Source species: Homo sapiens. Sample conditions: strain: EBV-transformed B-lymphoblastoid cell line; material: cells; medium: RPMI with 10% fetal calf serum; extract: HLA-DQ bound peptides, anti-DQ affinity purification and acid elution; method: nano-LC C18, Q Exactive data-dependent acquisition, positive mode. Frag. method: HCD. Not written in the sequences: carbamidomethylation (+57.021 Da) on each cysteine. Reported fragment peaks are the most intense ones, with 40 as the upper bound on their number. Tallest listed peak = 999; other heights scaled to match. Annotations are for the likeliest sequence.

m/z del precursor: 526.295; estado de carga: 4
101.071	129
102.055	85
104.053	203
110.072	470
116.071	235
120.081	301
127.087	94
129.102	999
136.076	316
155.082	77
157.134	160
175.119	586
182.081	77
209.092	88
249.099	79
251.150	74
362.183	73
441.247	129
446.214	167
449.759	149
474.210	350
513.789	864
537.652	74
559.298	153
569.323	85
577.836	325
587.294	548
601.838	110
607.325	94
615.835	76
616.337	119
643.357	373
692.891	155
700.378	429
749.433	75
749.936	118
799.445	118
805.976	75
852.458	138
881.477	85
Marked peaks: 175.12 = y1 +R; 449.76 = y7++; 513.79 = y9++ +GA; 577.84 = y10++ +K; 643.36 = y11++ +M; 692.89 = y12++ +V; 749.43 = y13++ +L; 805.98 = y14++ +L; 537.65 = y14+++; 881.48 = y7-NH3; 441.25 = y7-NH3++; 569.32 = y10-NH3++; 209.09 = b2-H2O; 474.21 = b4-H2O; 587.29 = b5-H2O; 700.38 = b6-H2O; 799.45 = b7-H2O; 102.06 = a1; 251.15 = internal-HL; 101.07 = imm(Q); 104.05 = imm(M); 110.07 = imm(H); 749.94 = y13++ isotope
Assignment: EPQHLLVMKGAPERILDR (confidence 90%)
Chemical formula: C92H156N28O26S; Calculated monoisotopic mass: 2101.1466 Da; Cleavages seen: 8 of 17; Protein: Sodium/potassium-transporting ATPase subunit alpha-1 (ATP1A1, P05023); Residues: 500-517; Measured neutral mass: 2101.151 Da